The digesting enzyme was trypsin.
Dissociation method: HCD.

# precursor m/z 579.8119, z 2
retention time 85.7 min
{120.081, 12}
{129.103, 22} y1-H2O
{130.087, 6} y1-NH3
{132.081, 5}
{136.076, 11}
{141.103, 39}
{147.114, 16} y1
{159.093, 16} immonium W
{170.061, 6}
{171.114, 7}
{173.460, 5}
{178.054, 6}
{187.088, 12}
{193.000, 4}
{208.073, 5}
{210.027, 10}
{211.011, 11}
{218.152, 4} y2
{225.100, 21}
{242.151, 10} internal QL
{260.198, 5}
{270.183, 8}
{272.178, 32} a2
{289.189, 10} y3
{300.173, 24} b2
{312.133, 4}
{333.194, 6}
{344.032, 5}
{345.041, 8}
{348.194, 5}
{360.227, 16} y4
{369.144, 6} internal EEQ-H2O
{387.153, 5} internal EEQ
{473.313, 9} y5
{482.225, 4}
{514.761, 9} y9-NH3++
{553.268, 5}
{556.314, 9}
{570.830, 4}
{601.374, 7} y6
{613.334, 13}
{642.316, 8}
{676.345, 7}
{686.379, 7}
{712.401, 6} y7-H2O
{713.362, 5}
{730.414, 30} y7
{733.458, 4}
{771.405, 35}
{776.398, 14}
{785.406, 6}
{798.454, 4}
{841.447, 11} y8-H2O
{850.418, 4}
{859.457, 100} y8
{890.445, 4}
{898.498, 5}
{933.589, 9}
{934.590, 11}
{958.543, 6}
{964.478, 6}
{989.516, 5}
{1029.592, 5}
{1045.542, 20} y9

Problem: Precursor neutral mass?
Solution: The neutral mass is 1157.609 Da, from (m/z − 1.00728) × 2.

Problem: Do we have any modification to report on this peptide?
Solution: No.

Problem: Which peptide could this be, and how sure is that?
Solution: LWEEQLAAAK
Estimated confidence: very high
Lower-ranked matches: none

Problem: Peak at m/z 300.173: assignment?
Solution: m/z 300.173 is due to b2, that is, the first 2 residues (LW), charge 1+.

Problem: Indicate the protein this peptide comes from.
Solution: Glucosidase 2 subunit beta (PRKCSH, P14314), residues 197 to 206.

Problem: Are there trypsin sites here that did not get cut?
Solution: No site was missed.

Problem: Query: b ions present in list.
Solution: b2.